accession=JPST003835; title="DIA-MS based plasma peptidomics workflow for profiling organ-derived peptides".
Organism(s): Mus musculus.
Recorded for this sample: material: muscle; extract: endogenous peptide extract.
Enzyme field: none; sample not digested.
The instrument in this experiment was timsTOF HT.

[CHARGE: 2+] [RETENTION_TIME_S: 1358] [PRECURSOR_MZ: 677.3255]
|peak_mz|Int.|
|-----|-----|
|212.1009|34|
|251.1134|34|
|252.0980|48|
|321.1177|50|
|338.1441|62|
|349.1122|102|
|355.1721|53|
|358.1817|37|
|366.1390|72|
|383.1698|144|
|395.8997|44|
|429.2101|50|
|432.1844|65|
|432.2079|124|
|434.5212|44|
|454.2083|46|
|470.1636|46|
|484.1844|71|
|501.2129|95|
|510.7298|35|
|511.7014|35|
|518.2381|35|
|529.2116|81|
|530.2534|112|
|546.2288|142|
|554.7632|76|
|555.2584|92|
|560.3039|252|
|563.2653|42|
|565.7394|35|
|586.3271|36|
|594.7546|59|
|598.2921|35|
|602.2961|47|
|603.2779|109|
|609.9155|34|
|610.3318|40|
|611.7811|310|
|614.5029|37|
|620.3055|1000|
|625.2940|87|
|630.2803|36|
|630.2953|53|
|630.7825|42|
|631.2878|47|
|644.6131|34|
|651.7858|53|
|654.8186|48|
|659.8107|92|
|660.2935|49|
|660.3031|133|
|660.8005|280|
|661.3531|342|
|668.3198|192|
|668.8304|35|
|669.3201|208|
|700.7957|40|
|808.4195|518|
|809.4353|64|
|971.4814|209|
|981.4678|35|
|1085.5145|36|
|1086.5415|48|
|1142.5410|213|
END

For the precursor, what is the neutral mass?
The value is 1352.636 Da, the product of (m/z − 1.00728) and 2.

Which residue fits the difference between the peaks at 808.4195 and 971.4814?
They sit 163.0619 apart, and that matches tyrosine (Y) (residue mass 163.0633).

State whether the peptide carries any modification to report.
None.

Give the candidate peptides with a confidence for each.
* NPGNYFTKGGADL, 0.99

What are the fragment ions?
mz,ion
212.1009,b2
251.1134,b3-H2O
252.0980,b3-NH3
355.1721,a4
366.1390,b4-NH3
383.1698,b4
432.1844,internal-PGNY
432.2079,y5
518.2381,a5
529.2116,b5-NH3
546.2288,b5
560.3039,y6
563.2653,y11-NH3^2
611.7811,b12^2
620.3055,y12^2
661.3531,y7
668.3198,prec-H2O^2
808.4195,y8
971.4814,y9
1085.5145,y10
1142.5410,y11